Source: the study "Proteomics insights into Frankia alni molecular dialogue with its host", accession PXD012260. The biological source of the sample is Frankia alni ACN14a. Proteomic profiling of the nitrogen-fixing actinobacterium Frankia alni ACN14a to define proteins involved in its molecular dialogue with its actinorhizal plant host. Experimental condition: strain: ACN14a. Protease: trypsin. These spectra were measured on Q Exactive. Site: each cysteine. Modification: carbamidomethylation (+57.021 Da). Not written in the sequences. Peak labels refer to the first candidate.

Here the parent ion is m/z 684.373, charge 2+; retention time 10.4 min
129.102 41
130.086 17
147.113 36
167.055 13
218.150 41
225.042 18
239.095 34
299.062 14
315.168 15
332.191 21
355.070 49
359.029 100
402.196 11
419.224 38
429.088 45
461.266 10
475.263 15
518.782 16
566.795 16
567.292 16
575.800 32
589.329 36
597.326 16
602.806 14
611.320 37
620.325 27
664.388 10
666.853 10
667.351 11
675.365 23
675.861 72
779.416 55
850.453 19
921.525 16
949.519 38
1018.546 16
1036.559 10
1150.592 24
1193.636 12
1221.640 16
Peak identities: y1 +K = 147.113, y2 +A = 218.150, y3 +N = 332.191, y4 +S = 419.224, y6 +AV = 589.329, y11++ = 620.325, b5 = 664.388, b6 +D = 779.416, b7 +A = 850.453, b8 +V = 949.519, b8++ = 475.263, b9 +S = 1036.559, b9++ = 518.782, b10 +N = 1150.592, b10++ = 575.800, b11 +A = 1221.640, b11++ = 611.320, y1-H2O = 129.102, y1-NH3 = 130.086, y3-NH3 = 315.168, y4-NH3 = 402.196, b9-H2O = 1018.546, b10-H2O++ = 566.795, b10-NH3++ = 567.292, b11-NH3++ = 602.806, a8 = 921.525, a11 = 1193.636, prec-H2O++ = 675.365, prec-NH3++ = 675.861
Top hit: KHRIEDAVSNAK
Probability correct: 99%
Monoisotopic mass: 1366.7317 Da
Explained intensity: 70%
Cleavages seen: 8 of 11